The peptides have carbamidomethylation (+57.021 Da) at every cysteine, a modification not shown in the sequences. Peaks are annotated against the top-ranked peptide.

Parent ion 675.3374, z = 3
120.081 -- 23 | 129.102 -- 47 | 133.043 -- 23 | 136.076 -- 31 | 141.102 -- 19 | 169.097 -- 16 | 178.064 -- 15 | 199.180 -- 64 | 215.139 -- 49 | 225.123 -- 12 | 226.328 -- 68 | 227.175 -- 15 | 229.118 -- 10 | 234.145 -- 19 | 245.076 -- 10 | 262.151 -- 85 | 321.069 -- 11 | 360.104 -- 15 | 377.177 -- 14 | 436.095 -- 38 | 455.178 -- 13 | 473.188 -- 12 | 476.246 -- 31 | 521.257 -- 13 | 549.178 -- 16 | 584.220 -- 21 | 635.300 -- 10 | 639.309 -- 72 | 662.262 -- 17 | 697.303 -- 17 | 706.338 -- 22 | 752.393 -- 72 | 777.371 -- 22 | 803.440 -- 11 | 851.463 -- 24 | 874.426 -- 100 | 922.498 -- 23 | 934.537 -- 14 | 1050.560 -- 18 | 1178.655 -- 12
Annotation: immonium Y at 136.076 | a2 at 215.139 | b2-18 at 225.123 | internal LD at 229.118 | internal DE at 245.076 | y2 at 262.151 | internal DDE at 360.104 | y3 at 377.177 | b4-18 at 455.178 | b4 at 473.188 | y4 at 476.246 | b5-18 at 584.220 | y5 at 639.309 | b6-18 at 697.303 | y6 at 752.393 | y7 at 851.463 | y8 at 922.498 | y9 at 1050.560 | y10 at 1178.655
Sequence: ELDDELMKQAVLYVDSR (firm)
PTMs: none | Cleavages seen: 10 of 16 | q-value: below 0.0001 | Protein match: Ketimine reductase mu-crystallin (Crym, Q9QYU4) | Position in protein: 234-250 | Protein's organism: Rattus norvegicus | Measured neutral mass: 2022.990 Da
Probable co-eluting peptide: LICCDILDVLDKHLIPAANTGESK [z=4] - b2 at 227.175 | y2 at 234.145 | y5 at 521.257 | y6 at 635.300 | b5 at 662.262 | y7 at 706.338 | y8 at 777.371 | y9 at 874.426

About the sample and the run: organism=Rattus norvegicus. Conditions of this sample: strain: Brown Norway; material: visual cortex; treatment: orchiectomy. The protein sample was treated with trypsin for digestion. Acquisition was done on Orbitrap Exploris 480.